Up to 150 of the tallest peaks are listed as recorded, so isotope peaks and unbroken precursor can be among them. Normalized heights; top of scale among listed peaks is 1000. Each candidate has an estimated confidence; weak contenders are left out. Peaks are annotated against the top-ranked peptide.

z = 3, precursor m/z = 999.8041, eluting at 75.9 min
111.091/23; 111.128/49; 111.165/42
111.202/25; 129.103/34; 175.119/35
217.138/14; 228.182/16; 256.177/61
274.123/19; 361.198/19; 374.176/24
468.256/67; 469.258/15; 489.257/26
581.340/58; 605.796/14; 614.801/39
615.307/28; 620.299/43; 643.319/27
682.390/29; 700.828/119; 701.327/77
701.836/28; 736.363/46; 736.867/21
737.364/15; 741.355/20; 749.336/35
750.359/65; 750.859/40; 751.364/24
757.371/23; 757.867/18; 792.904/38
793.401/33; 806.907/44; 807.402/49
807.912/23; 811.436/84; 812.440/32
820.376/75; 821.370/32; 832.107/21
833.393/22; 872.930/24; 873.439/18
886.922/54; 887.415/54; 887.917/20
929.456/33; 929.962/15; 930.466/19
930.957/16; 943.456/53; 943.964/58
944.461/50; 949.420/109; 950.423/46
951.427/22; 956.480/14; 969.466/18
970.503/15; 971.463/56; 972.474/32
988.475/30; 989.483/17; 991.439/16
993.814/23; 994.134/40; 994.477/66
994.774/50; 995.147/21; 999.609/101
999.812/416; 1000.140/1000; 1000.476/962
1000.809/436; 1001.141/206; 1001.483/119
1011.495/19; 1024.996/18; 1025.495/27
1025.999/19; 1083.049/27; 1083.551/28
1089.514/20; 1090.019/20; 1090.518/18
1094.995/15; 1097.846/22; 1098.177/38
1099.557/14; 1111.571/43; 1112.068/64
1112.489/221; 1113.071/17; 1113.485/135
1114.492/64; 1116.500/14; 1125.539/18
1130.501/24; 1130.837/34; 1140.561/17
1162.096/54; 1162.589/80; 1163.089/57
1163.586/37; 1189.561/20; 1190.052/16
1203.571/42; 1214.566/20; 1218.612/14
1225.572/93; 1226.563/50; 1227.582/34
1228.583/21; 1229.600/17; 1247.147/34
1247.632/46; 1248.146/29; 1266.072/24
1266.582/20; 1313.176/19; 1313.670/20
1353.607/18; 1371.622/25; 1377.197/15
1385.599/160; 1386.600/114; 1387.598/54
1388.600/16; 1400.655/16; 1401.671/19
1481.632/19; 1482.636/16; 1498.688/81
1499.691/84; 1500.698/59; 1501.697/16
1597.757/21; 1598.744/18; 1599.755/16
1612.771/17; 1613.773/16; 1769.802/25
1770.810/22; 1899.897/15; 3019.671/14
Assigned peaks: 1112.489 [y8+]; 1385.599 [y10+]; 1113.485 [y8+ M+1]; 700.828 [b12++]; 1386.600 [y10+ M+1]; 949.420 [y7+]; 1225.572 [y9+]; 811.436 [b7+]; 1499.691 [y11+ M+1]; 1498.688 [y11+]; 701.327 [b12++ M+1]; 820.376 [y6+]; 468.256 [b4+]; 994.477 [prec-NH3+++ M+1]; 750.359 [b13++]; 1114.492 [y8+ M+2]; 256.177 [b2+]; 1500.698 [y11+ M+2]; 943.964 [b16++ M+1]; 581.340 [b5+]; 971.463 [b8+]; 887.415 [b15++ M+1]; 1387.598 [y10+ M+2]; 886.922 [b15++]; 943.456 [b16++]; 944.461 [b16++ M+2]; 807.402 [b14++ M+1]; 950.423 [y7+ M+1]; 806.907 [b14++]; 620.299 [y4+]; 994.134 [prec-NH3+++]; 750.859 [b13++ M+1]; 614.801 [b10++]; 749.336 [y5+]; 175.119 [y1+]; 972.474 [b8+ M+1]; 812.440 [b7+ M+1]; 682.390 [b6+]; 615.307 [b10++ M+1]; 643.319 [b11++]; 1025.495 [b17++ M+1]; 489.257 [y3+]; 1371.622 [y22++]; 1769.802 [y14+]; 751.364 [b13++ M+2]; 993.814 [prec-H2O+++]; 951.427 [y7+ M+2]; 1770.810 [y14+ M+1]; 1597.757 [y12+]; 741.355 [b13-H2O++]; 1089.514 [b18++]; 887.917 [b15++ M+2]; 1189.561 [b20++]; 1090.019 [b18++ M+1]; 1025.999 [b17++ M+2]; 274.123 [internal-LC(cam)]; 361.198 [y2+]; 1090.518 [b18++ M+2]; 1024.996 [b17++]; 228.182 [a2+]; 1501.697 [y11+ M+3]; 1400.655 [b12+]; 1388.600 [y10+ M+3]; 469.258 [b4+ M+1]; 1099.557 [b9+]; 605.796 [b10-H2O++]
What it could be:
1. RVPDITEC(cam)KEGDVLC(cam)IYEAEMQWR, 99%
Modifications: carbamidomethylation on C8 and carbamidomethylation on C15
Chemical formula: C128H201N35O42S3
Theoretical neutral mass: 2996.3830 Da
Mass error: +2.5 ppm
Share of listed intensity explained: 38%
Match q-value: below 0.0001

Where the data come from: Sample organism: Mus musculus. The sample: material: primary myoblasts; genotype: floxed control (Tnf flox); time: 2 days differentiation; extract: nuclear protein fraction. For digestion, trypsin was used. The fragmentation method was HCD, and the measurements were made on Orbitrap Exploris 480.